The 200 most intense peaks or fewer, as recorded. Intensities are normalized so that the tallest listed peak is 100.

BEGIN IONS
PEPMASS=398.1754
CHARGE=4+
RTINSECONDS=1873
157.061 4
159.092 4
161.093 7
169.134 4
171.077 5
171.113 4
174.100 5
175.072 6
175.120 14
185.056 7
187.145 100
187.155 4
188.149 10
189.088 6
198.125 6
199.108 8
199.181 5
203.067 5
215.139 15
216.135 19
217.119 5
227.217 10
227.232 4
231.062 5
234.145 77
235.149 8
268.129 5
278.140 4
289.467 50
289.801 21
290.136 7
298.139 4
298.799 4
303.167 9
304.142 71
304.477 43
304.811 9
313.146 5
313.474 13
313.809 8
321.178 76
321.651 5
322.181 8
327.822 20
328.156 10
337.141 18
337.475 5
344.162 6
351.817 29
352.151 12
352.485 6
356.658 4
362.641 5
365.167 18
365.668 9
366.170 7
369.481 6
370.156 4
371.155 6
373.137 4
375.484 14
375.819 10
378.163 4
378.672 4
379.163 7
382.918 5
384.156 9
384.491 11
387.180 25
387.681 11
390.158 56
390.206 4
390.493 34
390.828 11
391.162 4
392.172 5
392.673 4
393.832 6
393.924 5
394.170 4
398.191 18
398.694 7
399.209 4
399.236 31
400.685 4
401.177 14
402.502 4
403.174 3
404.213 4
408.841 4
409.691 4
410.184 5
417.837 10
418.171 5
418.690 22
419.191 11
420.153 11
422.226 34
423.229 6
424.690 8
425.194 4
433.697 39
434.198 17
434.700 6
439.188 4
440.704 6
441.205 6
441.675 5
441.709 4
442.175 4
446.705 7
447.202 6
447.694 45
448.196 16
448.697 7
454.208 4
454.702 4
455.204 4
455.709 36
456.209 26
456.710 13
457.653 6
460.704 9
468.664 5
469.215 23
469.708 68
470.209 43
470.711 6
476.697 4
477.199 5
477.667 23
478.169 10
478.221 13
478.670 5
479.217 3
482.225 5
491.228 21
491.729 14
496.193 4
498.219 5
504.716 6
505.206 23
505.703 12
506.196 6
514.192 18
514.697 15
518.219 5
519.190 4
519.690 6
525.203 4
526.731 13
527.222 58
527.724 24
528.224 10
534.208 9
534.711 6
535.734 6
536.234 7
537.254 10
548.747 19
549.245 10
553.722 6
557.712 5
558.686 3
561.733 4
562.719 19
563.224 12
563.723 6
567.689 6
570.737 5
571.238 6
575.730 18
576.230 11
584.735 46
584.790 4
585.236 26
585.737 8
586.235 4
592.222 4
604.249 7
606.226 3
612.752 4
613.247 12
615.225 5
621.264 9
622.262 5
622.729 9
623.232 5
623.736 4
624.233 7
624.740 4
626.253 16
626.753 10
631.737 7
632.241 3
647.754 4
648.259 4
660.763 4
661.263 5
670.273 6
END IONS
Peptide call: TLIGYQSHDDTSSK, carrying a calcium ion in place of two protons (+37.947 Da) at an undetermined site
Confidence: 0.90
Not ruled out: none
From protein: Eukaryotic translation initiation factor 4E family member 1c isoform X1 (eif4e1c, A0AC58H109); Species: Danio rerio; Measured neutral mass: 1588.672 Da
Ion assignments:
161.093 y3 2+
187.145 a2
188.149 a2 iso1
215.139 b2
216.135 y2-H2O
217.119 y2-NH3
234.145 y2
235.149 y2 iso1
303.167 y3-H2O
321.178 y3
322.181 y3 iso1
379.163 int YQS
404.213 y4-H2O
422.226 y4
423.229 y4 iso1
518.219 b9-H2O 2+
527.222 b9 2+
527.724 b9 2+ iso1
528.224 b9 2+ iso2
537.254 y5
575.730 b10-H2O 2+
576.230 b10-H2O 2+ iso1
584.735 b10 2+
585.236 b10 2+ iso1
585.737 b10 2+ iso2
586.235 b10 2+ iso3
622.729 y11-H2O 2+
623.232 y11-H2O 2+ iso1
623.736 y11-H2O 2+ iso2
624.233 y11-H2O 2+ iso3
626.253 b11-H2O 2+
626.753 b11-H2O 2+ iso1
631.737 y11 2+
632.241 y11 2+ iso1

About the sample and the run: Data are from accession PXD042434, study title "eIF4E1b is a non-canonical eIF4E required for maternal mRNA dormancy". The sample was taken from Danio rerio. Digestion was done with trypsin. The experiment used HCD for fragmentation.